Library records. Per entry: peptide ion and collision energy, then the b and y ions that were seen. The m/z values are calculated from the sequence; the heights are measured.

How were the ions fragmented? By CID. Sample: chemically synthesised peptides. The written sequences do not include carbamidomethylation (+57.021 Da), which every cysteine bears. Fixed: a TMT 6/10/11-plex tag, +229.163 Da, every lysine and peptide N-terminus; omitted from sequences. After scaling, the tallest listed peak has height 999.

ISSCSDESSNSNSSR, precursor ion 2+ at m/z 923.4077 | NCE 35
343.254 60 b1
376.170 40 y7++
419.686 10 y8++
430.286 140 b2
463.226 30 y4
517.318 30 b3
541.721 30 y10++
550.258 40 y5
664.301 20 y6
665.252 40 y12++
677.349 70 b4
751.333 100 y7
752.284 10 y14++
764.381 60 b5
838.365 240 y8
879.408 999 b6
967.408 629 y9
1008.451 190 b7
1082.434 50 y10
1095.483 80 b8
1169.467 50 y11
1182.515 80 b9
1296.557 110 b10
1329.497 60 y12
1383.590 40 b11
1416.529 130 y13
1497.632 20 b12
1503.561 210 y14
1584.665 20 b13
1671.697 60 b14

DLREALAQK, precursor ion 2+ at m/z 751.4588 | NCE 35
345.197 20 b1
376.276 30 y1
504.334 20 y2
575.371 30 y3
579.364 999 y8++
614.382 10 b3
688.456 10 y4
759.493 20 y5
888.535 30 y6
1126.642 20 b8
1157.720 20 y8

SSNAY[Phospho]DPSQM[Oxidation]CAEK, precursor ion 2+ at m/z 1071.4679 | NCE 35
376.276 70 y1
505.318 20 y2
518.277 40 b3
576.355 20 y3
589.314 30 b4
736.386 30 y4
832.344 90 b5
869.854 10 y12++
883.422 30 y5
913.370 30 y13++
947.371 999 b6
1011.480 50 y6
1044.424 30 b7
1131.456 290 b8
1195.565 689 y8
1259.514 20 b9
1310.592 40 y9
1406.550 20 b10
1553.621 10 y10
1637.617 10 b12
1766.660 20 b13

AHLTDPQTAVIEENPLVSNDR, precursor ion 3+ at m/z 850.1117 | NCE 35
301.207 30 b1
384.216 10 b5++
400.717 60 y7++
404.189 30 y3
432.742 30 b6++
457.738 10 y8++
491.221 300 y4
496.772 60 b7++
547.296 50 b8++
551.350 20 b3
582.814 260 b9++
586.781 40 y10++
590.289 80 y5
632.348 559 b10++
643.323 80 y11++
652.398 40 b4
688.890 140 b11++
692.857 30 y12++
703.373 50 y6
728.376 50 y13++
753.412 320 b12++
767.425 210 b5
800.426 360 y7
817.933 999 b13++
864.478 20 b6
874.954 230 b14++
891.455 50 y16++
914.469 200 y8
923.481 50 b15++
948.969 20 y17++
980.023 290 b16++
992.536 40 b7
999.492 30 y18++
1029.557 649 b17++
1043.512 130 y9
1056.034 20 y19++
1073.073 60 b18++
1093.584 20 b8
1124.564 30 y20++
1130.095 20 b19++
1164.621 40 b9
1172.554 190 y10
1187.608 90 b20++
1263.689 50 b10
1285.638 120 y11
1376.774 20 b11
1384.707 50 y12
1455.744 10 y13
1634.859 10 b13

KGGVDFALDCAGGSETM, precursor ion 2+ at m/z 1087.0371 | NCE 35
581.224 30 y6
587.428 120 b1
623.882 120 b8++
644.450 40 b2
652.261 40 y7
681.395 549 b9++
701.471 50 b3
761.410 180 b10++
796.929 180 b11++
800.539 120 b4
812.291 140 y8
825.440 220 b12++
853.950 190 b13++
897.466 210 b14++
915.566 999 b5
927.318 30 y9
961.988 430 b15++
1012.512 250 b16++
1040.402 40 y10
1062.635 130 b6
1111.439 20 y11
1133.672 270 b7
1246.756 310 b8
1258.508 130 y12
1361.783 649 b9
1521.814 50 b10
1586.646 20 y16
1592.851 100 b11
1649.872 30 b12
1706.894 20 b13

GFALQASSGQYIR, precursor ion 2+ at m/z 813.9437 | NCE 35
287.192 150 b1
288.203 30 y2
434.260 490 b2
451.266 70 y3
505.297 769 b3
561.799 30 y10++
579.325 40 y4
618.381 609 b4
636.346 200 y5
670.852 190 y12++
723.378 190 y6
746.440 999 b5
817.477 210 b6
881.448 669 y8
904.509 280 b7
991.541 200 b8
1009.506 709 y9
1048.562 100 b9
1122.590 480 y10
1176.621 320 b10
1193.627 529 y11
1339.684 210 b11
1340.696 270 y12
1452.768 270 b12

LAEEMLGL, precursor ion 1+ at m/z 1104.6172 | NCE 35
343.254 40 b1
414.291 30 b2
543.334 120 b3
672.377 320 b4
762.370 120 y7
803.417 559 b5
916.501 769 b6
973.523 999 b7

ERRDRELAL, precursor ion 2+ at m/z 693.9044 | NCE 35
358.701 10 y6++
359.213 290 b1
393.725 30 b4++
436.751 20 y7++
471.775 789 b5++
515.314 749 b2
536.296 120 b6++
592.839 80 b7++
601.367 999 y5
628.357 779 b8++
671.415 569 b3
716.394 210 y6
786.442 440 b4
872.495 20 y7
942.543 10 b5
1028.596 170 y8

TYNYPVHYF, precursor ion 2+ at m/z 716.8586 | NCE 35
329.150 30 y2
466.208 140 y3
494.281 10 b2
551.753 10 y8++
552.787 999 b7++
608.324 40 b3
634.319 480 b8++
662.330 80 y5
771.387 170 b4
868.440 20 b5
939.436 40 y7
967.509 639 b6
1104.568 60 b7